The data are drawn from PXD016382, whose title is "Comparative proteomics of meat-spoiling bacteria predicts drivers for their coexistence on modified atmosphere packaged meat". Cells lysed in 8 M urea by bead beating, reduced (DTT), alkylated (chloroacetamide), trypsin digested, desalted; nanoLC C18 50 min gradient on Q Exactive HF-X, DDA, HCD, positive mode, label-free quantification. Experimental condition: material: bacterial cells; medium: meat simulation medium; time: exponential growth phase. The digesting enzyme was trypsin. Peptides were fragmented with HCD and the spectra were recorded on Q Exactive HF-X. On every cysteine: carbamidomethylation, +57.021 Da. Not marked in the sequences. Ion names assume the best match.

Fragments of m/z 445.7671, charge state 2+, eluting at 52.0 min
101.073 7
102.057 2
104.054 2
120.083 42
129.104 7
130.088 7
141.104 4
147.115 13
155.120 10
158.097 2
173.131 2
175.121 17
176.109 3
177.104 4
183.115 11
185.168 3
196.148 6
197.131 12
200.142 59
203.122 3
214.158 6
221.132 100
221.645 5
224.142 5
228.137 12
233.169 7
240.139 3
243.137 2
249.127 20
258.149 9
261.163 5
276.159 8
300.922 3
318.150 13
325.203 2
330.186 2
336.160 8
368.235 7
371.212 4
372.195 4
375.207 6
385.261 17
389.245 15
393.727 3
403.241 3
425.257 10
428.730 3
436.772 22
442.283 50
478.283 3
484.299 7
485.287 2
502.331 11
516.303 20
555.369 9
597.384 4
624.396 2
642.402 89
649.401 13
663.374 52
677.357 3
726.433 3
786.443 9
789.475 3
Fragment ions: 221.132 is a2; 642.402 is y6; 442.283 is y4; 120.083 is immonium F; 249.127 is b2; 175.121 is y1; 318.150 is b3-18; 425.257 is y4-17; 555.369 is y5; 336.160 is b3; 221.645 is y4^2; 789.475 is y7; 624.396 is y6-18; 158.097 is y1-17
Top hit: TFSLPGLR (confidence 98%)
Modifications: none; Calculated monoisotopic mass: 889.5022 Da; Precursor mass error: +19.6 ppm; Observed mass: 889.520 Da
Likely interfering peptide: NLFMPIR (2+, m/z 445.76): 228.137 is b2; 375.207 is b3; 385.261 is y3; 516.303 is y4; 663.374 is y5